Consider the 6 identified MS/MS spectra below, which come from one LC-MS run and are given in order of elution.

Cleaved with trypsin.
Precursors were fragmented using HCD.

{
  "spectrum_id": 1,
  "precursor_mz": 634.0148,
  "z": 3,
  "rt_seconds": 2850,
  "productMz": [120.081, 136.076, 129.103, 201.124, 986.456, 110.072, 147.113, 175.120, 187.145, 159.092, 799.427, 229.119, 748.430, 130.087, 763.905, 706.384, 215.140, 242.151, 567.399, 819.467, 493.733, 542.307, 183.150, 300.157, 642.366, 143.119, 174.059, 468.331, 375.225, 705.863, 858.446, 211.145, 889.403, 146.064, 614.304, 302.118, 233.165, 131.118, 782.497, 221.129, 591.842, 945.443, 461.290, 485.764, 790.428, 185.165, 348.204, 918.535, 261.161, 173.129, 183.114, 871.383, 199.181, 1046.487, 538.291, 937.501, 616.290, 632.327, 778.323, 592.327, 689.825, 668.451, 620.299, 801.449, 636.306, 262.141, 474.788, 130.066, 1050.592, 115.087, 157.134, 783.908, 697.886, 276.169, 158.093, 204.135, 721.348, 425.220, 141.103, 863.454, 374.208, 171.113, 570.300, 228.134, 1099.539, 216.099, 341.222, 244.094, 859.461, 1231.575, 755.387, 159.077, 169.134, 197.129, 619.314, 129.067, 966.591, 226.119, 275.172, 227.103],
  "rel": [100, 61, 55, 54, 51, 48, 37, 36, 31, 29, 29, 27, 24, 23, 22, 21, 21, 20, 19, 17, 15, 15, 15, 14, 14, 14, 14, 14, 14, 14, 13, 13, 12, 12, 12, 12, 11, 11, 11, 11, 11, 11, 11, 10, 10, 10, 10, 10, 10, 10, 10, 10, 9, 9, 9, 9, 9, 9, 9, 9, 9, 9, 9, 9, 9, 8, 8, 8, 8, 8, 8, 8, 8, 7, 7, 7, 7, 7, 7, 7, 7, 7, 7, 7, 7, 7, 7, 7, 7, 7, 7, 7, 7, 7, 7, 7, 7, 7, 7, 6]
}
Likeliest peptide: IQVIPLHLPPGDTSQER (fairly confident)
Chemical formula: C84H138N24O26
Observed mass: 1899.023 Da
Fragment matches: 175.120 y1+ | 620.299 y5+ | 889.403 y8+ | 986.456 y9+ | 493.733 y9++ | 1099.539 y10+ | 242.151 b2+ | 341.222 b3+ | 863.454 b16++ | 158.093 y1-NH3+ | 871.383 y8-H2O+ | 790.428 b15-NH3++ | 110.072 Imm-H

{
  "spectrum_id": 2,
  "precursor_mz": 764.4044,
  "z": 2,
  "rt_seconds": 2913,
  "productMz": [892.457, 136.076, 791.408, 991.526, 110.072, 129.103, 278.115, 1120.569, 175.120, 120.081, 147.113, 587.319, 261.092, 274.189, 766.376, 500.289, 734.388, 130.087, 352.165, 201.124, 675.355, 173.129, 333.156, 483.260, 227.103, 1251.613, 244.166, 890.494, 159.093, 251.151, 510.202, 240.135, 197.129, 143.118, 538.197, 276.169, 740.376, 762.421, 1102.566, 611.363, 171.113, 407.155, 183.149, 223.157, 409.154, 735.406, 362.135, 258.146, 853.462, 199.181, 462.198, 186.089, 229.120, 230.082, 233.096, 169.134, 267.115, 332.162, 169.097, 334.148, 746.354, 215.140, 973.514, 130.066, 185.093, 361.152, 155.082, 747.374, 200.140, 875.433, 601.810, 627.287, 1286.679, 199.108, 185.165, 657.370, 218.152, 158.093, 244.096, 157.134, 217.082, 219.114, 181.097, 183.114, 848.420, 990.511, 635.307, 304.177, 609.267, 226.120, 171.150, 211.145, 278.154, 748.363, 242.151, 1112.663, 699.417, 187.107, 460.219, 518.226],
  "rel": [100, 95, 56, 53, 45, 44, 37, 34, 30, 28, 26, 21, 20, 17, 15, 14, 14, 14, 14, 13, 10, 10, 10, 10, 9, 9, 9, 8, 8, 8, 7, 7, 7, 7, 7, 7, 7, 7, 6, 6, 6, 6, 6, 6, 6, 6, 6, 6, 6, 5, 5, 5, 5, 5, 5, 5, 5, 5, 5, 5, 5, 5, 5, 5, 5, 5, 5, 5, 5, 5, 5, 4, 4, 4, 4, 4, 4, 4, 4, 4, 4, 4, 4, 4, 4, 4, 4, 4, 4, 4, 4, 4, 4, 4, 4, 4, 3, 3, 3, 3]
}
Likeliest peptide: DVHFQLLPVNM[Oxidation]AK (confident)
Chemical formula: C69H110N18O19S
Observed mass: 1526.794 Da
Fragment matches: 147.113 y1+ | 218.152 y2+ | 675.355 y6+ | 352.165 b3+ | 627.287 b5+ | 740.376 b6+ | 853.462 b7+ | 129.103 y1-H2O+ | 130.087 y1-NH3+ | 200.140 y2-H2O+ | 201.124 y2-NH3+ | 334.148 b3-H2O+ | 187.107 a2+ | 110.072 Imm-H | 120.081 Imm-F
Probably mixed in: GGYMEVTGFSPEVR [z=2] - 175.120 y1+ | 274.189 y2+ | 278.115 b3+ | 409.154 b4+ | 500.289 y4+ | 538.197 b5+ | 587.319 y5+ | 734.388 y6+ | 791.408 y7+ | 892.457 y8+ | 991.526 y9+ | 1120.569 y10+ | 1251.613 y11+

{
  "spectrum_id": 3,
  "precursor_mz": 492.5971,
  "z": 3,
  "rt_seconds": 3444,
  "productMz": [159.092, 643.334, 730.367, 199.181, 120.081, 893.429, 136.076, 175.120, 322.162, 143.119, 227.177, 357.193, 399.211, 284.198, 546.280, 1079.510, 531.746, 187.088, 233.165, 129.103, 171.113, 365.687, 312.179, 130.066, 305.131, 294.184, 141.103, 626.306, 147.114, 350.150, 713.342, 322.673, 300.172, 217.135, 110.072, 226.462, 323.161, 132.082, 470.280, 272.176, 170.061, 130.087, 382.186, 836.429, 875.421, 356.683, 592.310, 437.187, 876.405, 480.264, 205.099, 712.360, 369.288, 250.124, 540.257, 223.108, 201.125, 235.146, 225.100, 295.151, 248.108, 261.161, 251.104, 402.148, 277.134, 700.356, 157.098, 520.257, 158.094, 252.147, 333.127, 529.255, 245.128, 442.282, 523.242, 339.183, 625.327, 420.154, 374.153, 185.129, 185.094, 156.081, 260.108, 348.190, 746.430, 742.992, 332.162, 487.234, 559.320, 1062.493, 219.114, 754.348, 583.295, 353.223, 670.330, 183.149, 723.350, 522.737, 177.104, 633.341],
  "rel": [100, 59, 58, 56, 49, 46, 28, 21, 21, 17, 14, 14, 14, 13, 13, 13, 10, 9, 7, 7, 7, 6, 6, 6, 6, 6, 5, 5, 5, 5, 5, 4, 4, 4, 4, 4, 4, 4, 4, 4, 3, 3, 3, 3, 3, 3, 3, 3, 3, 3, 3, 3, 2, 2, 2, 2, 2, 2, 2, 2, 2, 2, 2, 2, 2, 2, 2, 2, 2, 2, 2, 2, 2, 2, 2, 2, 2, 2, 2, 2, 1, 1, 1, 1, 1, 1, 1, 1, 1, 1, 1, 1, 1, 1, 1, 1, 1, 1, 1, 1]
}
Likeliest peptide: LLGLWYSPFSHR (confident)
Chemical formula: C72H102N18O16
Observed mass: 1474.769 Da
Fragment matches: 175.120 y1+ | 312.179 y2+ | 399.211 y3+ | 546.280 y4+ | 643.334 y5+ | 730.367 y6+ | 365.687 y6++ | 893.429 y7+ | 1079.510 y8+ | 540.257 y8++ | 227.177 b2+ | 284.198 b3+ | 746.430 b6+ | 158.094 y1-NH3+ | 295.151 y2-NH3+ | 382.186 y3-NH3+ | 529.255 y4-NH3+ | 625.327 y5-H2O+ | 626.306 y5-NH3+ | 712.360 y6-H2O+ | 713.342 y6-NH3+ | 356.683 y6-H2O++ | 875.421 y7-H2O+ | 876.405 y7-NH3+ | 1062.493 y8-NH3+ | 531.746 y8-NH3++ | 199.181 a2+ | 143.119 int LG-CO | 157.098 int SP-CO | 171.113 int LG | 185.094 int SP | 217.135 int PF-CO | 223.108 int YS-CO | 225.100 int SH | 245.128 int PF | 251.104 int YS | 272.176 int LW-CO | 300.172 int LW | 332.162 int SPF | 350.150 int WY | 357.193 int GLW | 437.187 int WYS | 470.280 int LGLW | 520.257 int GLWY | 110.072 Imm-H | 120.081 Imm-F | 136.076 Imm-Y | 159.092 Imm-W

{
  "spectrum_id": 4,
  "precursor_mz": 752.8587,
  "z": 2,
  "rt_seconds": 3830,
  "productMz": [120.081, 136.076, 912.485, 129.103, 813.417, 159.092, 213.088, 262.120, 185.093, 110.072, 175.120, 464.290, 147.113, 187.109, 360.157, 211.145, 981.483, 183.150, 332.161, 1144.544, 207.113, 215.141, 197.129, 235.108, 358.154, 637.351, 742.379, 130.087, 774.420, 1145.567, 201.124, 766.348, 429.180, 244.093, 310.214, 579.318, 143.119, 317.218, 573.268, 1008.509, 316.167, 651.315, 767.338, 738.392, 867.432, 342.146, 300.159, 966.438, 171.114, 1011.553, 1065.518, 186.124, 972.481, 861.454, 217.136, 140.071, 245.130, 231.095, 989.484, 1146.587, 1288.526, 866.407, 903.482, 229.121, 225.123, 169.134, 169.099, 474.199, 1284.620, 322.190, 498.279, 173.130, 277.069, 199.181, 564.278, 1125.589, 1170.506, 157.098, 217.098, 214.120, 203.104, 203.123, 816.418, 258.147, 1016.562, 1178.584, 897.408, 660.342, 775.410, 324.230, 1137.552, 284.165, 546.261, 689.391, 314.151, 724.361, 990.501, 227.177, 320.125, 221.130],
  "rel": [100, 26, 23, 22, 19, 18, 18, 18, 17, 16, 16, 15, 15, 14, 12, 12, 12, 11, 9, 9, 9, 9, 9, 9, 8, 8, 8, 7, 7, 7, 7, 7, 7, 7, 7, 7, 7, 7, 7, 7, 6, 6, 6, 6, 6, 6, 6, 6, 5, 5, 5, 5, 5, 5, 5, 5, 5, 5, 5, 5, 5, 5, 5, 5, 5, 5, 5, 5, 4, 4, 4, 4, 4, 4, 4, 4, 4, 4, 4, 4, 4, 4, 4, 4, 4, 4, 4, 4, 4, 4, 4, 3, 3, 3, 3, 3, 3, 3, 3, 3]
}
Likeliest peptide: AYFDFSPIPEYR (confident)
Chemical formula: C73H97N15O20
Observed mass: 1503.703 Da
Fragment matches: 175.120 y1+ | 564.278 y4+ | 774.420 y6+ | 861.454 y7+ | 1008.509 y8+ | 235.108 b2+ | 546.261 y4-H2O+ | 660.342 y5-NH3+ | 990.501 y8-H2O+ | 217.098 b2-H2O+ | 207.113 a2+ | 314.151 int FSP-H2O | 332.161 int FSP | 120.081 Imm-F | 136.076 Imm-Y
Probably mixed in: ETFNVVAYDFGIK [z=2] - 147.113 y1+ | 317.218 y3+ | 464.290 y4+ | 579.318 y5+ | 742.379 y6+ | 813.417 y7+ | 912.485 y8+ | 1011.553 y9+

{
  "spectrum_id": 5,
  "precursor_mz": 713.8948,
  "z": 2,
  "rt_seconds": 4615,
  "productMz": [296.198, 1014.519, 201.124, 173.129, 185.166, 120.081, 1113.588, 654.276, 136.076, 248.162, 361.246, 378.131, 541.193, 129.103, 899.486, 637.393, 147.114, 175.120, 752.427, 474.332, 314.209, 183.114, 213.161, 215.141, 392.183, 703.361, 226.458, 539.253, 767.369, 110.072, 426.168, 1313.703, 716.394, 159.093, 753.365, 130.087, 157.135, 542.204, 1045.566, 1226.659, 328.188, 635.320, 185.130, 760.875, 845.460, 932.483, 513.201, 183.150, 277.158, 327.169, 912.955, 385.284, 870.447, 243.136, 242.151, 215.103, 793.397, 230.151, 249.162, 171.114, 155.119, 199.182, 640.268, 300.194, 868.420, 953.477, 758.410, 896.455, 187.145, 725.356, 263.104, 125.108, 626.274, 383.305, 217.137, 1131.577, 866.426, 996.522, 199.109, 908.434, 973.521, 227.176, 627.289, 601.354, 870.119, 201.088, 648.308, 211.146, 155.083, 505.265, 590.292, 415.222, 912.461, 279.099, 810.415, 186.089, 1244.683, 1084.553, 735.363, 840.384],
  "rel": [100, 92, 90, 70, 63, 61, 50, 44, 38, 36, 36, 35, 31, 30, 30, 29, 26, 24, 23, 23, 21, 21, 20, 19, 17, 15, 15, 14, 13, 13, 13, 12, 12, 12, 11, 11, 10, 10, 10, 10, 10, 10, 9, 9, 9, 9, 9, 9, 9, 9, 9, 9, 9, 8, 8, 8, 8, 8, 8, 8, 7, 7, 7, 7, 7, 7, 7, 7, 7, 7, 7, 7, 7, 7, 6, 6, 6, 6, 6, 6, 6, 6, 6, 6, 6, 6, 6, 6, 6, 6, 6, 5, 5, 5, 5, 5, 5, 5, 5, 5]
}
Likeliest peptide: LSLVDFDYLITK (confident)
Chemical formula: C68H107N13O20
Observed mass: 1425.775 Da
Fragment matches: 147.114 y1+ | 248.162 y2+ | 361.246 y3+ | 474.332 y4+ | 637.393 y5+ | 752.427 y6+ | 899.486 y7+ | 1014.519 y8+ | 1113.588 y9+ | 1313.703 y11+ | 201.124 b2+ | 314.209 b3+ | 129.103 y1-H2O+ | 130.087 y1-NH3+ | 230.151 y2-H2O+ | 183.114 b2-H2O+ | 296.198 b3-H2O+ | 173.129 a2+ | 185.166 int LV-CO | 187.145 int IT-CO | 199.182 int LI-CO | 213.161 int LV | 215.103 int VD | 215.141 int IT | 227.176 int LI | 249.162 int YL-CO | 263.104 int DF | 277.158 int YL | 279.099 int DY | 300.194 int SLV | 328.188 int LVD | 378.131 int DFD | 392.183 int DYL | 415.222 int SLVD | 426.168 int FDY | 505.265 int DYLI | 539.253 int FDYL | 541.193 int DFDY | 120.081 Imm-F | 136.076 Imm-Y

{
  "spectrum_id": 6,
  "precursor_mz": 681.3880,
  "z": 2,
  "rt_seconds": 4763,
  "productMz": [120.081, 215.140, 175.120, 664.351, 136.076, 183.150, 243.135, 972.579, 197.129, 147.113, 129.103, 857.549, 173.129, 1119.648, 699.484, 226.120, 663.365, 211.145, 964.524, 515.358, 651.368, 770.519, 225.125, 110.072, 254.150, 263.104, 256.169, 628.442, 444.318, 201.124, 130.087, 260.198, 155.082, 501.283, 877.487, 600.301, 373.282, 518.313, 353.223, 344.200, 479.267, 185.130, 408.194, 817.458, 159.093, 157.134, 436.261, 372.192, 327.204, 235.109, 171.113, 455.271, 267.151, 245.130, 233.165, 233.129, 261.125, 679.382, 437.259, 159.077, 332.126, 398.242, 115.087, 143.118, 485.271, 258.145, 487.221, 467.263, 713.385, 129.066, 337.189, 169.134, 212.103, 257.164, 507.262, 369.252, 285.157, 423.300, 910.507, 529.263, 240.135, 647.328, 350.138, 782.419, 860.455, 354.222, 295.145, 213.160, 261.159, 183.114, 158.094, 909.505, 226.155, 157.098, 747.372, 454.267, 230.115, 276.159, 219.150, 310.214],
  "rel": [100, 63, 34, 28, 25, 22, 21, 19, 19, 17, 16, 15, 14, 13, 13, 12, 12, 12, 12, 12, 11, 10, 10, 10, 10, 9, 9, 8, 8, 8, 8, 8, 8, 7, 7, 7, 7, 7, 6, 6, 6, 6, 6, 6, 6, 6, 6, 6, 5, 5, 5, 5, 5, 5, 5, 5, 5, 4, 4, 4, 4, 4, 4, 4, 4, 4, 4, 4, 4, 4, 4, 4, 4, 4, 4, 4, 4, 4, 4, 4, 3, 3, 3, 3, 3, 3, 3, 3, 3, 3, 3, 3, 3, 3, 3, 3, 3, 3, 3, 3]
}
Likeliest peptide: ELFDSAALAALLK (confident)
Chemical formula: C63H104N14O19
Observed mass: 1360.761 Da
Fragment matches: 147.113 y1+ | 260.198 y2+ | 373.282 y3+ | 444.318 y4+ | 515.358 y5+ | 628.442 y6+ | 699.484 y7+ | 770.519 y8+ | 857.549 y9+ | 972.579 y10+ | 1119.648 y11+ | 243.135 b2+ | 129.103 y1-H2O+ | 130.087 y1-NH3+ | 225.125 b2-H2O+ | 372.192 b3-H2O+ | 487.221 b4-H2O+ | 215.140 a2+ | 212.103 int SAA-H2O | 230.115 int SAA | 256.169 int AAL | 327.204 int AALA | 332.126 int FDS-H2O | 350.138 int FDS | 369.252 int LAAL | 120.081 Imm-F